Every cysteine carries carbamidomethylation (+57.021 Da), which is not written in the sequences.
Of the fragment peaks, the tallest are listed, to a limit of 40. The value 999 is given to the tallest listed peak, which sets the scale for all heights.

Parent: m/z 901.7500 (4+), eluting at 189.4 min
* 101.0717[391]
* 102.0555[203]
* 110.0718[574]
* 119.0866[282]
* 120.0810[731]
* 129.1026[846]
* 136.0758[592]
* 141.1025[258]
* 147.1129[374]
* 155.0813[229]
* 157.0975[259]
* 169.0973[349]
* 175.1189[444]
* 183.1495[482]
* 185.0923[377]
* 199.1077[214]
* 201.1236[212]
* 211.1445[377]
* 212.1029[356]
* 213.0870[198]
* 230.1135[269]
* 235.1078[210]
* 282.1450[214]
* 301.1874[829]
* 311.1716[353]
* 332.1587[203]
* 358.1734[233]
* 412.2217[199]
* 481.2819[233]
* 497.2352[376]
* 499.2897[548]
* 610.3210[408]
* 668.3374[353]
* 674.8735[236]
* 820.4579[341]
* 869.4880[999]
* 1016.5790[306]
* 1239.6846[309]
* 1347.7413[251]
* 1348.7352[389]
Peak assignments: 869.49 [y17++]; 129.10 [y1-H2O]; 301.19 [y3]; 110.07 [immonium H]; 499.29 [y5]; 610.32 [internal-PPSSQL]; 101.07 [immonium Q]; 497.24 [internal-PPSSQ]; 147.11 [y1]; 212.10 [b2-H2O]; 311.17 [internal-PNV]; 668.34 [b6]; 230.11 [b2]; 481.28 [y5-H2O]; 358.17 [b3]; 282.15 [internal-PPS]; 213.09 [b2-NH3]
Likeliest peptide: TQQPNVPIPAPPSSQLPIPPSQPAQLALHVPTPGK at M+1
P(correct): 60%
Observed mass: 3602.971 Da (M+1 peak)

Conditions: Sample from Homo sapiens. The sample: material: peripheral blood mononuclear cells; treatment: inflammatory stimulation; extract: nuclear proteins; method: Q Exactive LC-MS/MS. Cleavage enzyme: trypsin. Note that fragmentation was by HCD.